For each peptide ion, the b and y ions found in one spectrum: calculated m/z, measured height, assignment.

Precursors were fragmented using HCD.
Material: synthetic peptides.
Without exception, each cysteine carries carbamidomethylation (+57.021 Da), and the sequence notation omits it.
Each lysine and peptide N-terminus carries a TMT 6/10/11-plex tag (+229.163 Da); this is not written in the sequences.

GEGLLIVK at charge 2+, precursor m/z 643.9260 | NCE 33
376.276, int 100 "y1"
699.424, int 82 "b5"
475.344, int 78 "y2"
812.508, int 63 "b6"
586.340, int 57 "b4"
588.428, int 56 "y3"
416.234, int 55 "b2"
911.576, int 45 "b7"
701.512, int 43 "y4"
871.618, int 34 "y6"
473.256, int 19 "b3"
287.192, int 17 "b1"
1000.660, int 11 "y7"
814.596, int 10 "y5"

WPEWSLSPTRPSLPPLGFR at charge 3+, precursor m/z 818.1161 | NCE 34
1019.049, int 100 "y18^2"
416.250, int 67 "b1"
983.567, int 25 "y9"
175.119, int 17 "y1"
686.398, int 17 "y6"
735.391, int 17 "b10^2"
883.975, int 17 "b13^2"
906.002, int 17 "y16^2"
642.345, int 8 "b3"
669.388, int 8 "y12^2"
1115.572, int 8 "b7"

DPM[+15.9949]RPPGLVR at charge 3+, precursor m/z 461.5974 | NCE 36
345.197, int 100 "b1"
638.398, int 51 "y6"
175.119, int 41 "y1"
541.346, int 22 "y5"
319.703, int 16 "y6^2"
519.797, int 14 "y9^2"
442.250, int 8 "b2"
373.197, int 5 "b4^2"
397.753, int 5 "y7^2"
444.293, int 5 "y4"
555.302, int 5 "b8^2"
271.176, int 4 "y5^2"
274.187, int 3 "y2"
498.760, int 3 "b7^2"
604.837, int 1 "b9^2"

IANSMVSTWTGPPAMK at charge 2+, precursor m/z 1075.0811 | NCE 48
343.254, int 100 "b1"
615.366, int 93 "b4"
528.334, int 75 "b3"
414.291, int 60 "b2"
376.276, int 57 "y1"
746.407, int 56 "b5"
507.316, int 36 "y2"
675.406, int 36 "y4"
845.475, int 25 "b6"
772.459, int 22 "y5"
932.507, int 14 "b7"
829.480, int 12 "y6"
578.353, int 10 "y3"
930.528, int 4 "y7"
1033.555, int 4 "b8"

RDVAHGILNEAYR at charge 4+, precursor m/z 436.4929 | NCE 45
175.119, int 100 "y1"
251.153, int 76 "b2^2"
433.246, int 73 "b6^2"
336.206, int 55 "b4^2"
404.735, int 50 "b5^2"
409.219, int 28 "y3"
300.687, int 24 "b3^2"
671.404, int 24 "b4"
338.182, int 22 "y2"
652.305, int 20 "y5"
600.367, int 19 "b3"
270.159, int 17 "b5^3"
501.298, int 17 "b2"
386.271, int 11 "b1"
538.262, int 11 "y4"
193.639, int 8 "b1^2"
765.389, int 8 "y6"
489.788, int 5 "b7^2"
865.484, int 5 "b6"
383.198, int 4 "y6^2"
289.166, int 2 "b6^3"

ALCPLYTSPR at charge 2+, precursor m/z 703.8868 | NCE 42
301.207, int 100 "b1"
574.322, int 71 "b3"
414.291, int 51 "b2"
272.172, int 39 "y2"
175.119, int 29 "y1"
784.459, int 22 "b5"
833.452, int 15 "y7"
359.204, int 14 "y3"
460.251, int 9 "y4"
623.315, int 6 "y5"
993.482, int 6 "y8"
671.375, int 5 "b4"
947.522, int 5 "b6"
1106.566, int 5 "y9"
312.161, int 2 "y5^2"
736.399, int 2 "y6"
1048.570, int 1 "b7"

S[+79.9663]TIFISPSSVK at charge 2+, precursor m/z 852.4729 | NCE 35
746.461, int 100 "y5"
833.493, int 91 "y6"
376.276, int 79 "y1"
1093.646, int 35 "y8"
946.577, int 29 "y7"
397.169, int 25 "b1"
758.369, int 22 "b4"
475.344, int 21 "y2"
562.376, int 20 "y3"
611.300, int 13 "b3"
871.453, int 13 "b5"
1307.777, int 10 "y10"
649.408, int 8 "y4"
1206.729, int 8 "y9"
498.216, int 3 "b2"
958.485, int 3 "b6"
373.734, int 2 "y5^2"
417.250, int 2 "y6^2"

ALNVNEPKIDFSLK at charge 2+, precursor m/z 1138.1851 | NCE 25
723.460, int 100 "y4"
870.488, int 85 "b6"
1405.882, int 85 "y8"
1552.910, int 84 "b10"
376.276, int 67 "y1"
776.959, int 53 "b10^2"
301.207, int 45 "b1"
627.403, int 38 "b4"
950.551, int 38 "b13^2"
528.334, int 33 "b3"
838.487, int 29 "y5"
703.445, int 27 "y8^2"
988.085, int 27 "y13^2"
1648.967, int 25 "y10"
414.291, int 18 "b2"
824.987, int 16 "y10^2"
1534.925, int 15 "y9"